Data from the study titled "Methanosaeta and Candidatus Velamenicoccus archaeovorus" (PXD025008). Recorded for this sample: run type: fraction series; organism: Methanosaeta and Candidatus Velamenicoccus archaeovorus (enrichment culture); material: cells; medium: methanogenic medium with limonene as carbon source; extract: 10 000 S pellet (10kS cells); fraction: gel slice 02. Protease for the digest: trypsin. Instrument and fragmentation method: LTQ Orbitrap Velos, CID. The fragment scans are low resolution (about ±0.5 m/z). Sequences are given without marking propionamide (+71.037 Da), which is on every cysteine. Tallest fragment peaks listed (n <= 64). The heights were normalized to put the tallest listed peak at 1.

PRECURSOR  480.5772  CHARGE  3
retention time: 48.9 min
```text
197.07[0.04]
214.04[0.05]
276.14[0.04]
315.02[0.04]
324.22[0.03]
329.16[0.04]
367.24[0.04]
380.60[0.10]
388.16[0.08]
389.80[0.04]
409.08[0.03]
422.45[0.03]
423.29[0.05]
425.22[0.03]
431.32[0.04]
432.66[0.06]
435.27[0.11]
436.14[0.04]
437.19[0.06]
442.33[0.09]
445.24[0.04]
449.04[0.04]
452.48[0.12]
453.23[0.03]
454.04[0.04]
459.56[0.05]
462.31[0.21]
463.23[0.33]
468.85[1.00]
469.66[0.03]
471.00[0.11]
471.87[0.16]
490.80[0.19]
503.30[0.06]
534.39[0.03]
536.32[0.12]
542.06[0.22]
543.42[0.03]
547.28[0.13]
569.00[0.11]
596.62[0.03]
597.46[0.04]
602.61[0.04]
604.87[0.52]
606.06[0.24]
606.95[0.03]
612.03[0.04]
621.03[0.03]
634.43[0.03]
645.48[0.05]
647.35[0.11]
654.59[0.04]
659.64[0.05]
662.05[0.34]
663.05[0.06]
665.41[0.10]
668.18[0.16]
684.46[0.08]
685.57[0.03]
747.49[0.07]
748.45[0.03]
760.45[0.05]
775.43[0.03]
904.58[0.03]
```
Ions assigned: y3 (435.27), y4 (536.32), y5 (665.41), y6^2 (389.80), b2 (214.04), b3 (329.16), b4 (442.33), b7 (775.43), b7^2 (388.16), b8 (904.58), y5-H2O (647.35), y7-H2O^2 (462.31), y8-H2O^2 (490.80), y9-H2O^2 (547.28), y10-H2O^2 (604.87), b4-NH3 (425.22), y11-H2O^2 or b6 (662.05), y3 M+1 (436.14)
First choice: VNDLGYLETPYR
Probability correct: 0.99
Calculated monoisotopic mass: 1438.7092 Da
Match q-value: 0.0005